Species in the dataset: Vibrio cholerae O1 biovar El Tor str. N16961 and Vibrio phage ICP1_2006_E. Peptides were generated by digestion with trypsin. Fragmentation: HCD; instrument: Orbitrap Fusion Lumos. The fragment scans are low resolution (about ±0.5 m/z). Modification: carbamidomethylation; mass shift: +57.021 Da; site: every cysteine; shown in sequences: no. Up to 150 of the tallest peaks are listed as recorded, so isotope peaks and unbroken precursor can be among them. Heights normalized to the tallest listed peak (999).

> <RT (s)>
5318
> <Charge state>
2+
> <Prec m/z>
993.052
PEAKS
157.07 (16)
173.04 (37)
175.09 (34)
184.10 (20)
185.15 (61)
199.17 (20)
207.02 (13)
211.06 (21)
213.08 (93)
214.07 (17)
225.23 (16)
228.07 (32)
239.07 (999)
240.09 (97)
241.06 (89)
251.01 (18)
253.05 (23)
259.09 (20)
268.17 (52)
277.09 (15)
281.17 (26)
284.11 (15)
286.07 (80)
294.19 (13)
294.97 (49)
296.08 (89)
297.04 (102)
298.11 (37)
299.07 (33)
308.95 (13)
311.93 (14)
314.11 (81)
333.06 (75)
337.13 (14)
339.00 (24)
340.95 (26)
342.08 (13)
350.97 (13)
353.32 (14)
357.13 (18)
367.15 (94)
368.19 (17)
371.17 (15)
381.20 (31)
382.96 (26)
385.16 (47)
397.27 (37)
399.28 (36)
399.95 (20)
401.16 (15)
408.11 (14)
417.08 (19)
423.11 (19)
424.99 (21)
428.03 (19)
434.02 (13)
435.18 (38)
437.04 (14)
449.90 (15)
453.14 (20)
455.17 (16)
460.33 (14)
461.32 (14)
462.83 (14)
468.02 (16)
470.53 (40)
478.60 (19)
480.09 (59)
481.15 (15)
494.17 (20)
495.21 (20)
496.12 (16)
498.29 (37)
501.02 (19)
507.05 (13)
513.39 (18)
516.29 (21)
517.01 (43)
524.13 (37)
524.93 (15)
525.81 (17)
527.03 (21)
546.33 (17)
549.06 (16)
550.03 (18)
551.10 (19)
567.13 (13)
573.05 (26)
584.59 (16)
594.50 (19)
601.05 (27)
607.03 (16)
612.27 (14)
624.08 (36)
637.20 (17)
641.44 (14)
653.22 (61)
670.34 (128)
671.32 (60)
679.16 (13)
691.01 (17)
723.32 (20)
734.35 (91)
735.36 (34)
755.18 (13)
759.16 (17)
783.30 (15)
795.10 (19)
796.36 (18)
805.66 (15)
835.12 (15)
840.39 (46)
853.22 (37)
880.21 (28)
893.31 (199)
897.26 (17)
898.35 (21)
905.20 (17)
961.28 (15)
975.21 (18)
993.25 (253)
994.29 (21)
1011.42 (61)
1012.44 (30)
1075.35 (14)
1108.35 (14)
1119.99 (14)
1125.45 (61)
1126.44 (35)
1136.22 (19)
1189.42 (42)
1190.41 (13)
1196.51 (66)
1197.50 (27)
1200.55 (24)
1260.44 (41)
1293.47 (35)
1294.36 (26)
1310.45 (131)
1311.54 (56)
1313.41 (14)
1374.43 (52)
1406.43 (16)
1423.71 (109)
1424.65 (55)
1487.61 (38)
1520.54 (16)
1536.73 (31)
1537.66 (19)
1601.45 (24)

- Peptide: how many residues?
  Length: 19 residues.

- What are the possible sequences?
  VLTALLNANNGGLPLTM[+15.9949]TR
Estimated confidence: near certain

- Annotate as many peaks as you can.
  175.09 -> y1 +R | 524.13 -> y4 +TM[+15.9949]T | 734.35 -> y6 +PL | 1189.42 -> y11 | 1260.44 -> y12 +A | 1487.61 -> y14 +LN | 213.08 -> b2 +VL | 314.11 -> b3 +T | 385.16 -> b4 +A | 498.29 -> b5 +L | 296.08 -> b3-H2O | 297.04 -> b3-NH3 | 367.15 -> b4-H2O | 893.31 -> b9-NH3 | 185.15 -> a2 | 286.07 -> a3 | 368.19 -> b4-H2O M+1 | 524.93 -> y4 M+1 | 735.36 -> y6 M+1 | 1190.41 -> y11 M+1

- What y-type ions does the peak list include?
  y1, y4, y6, y11, y12 and y14.

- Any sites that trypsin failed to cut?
  No missed sites.

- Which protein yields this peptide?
  Conserved structural protein (ORF84, F1D1A6, Vibrio phage), residues 371 to 389.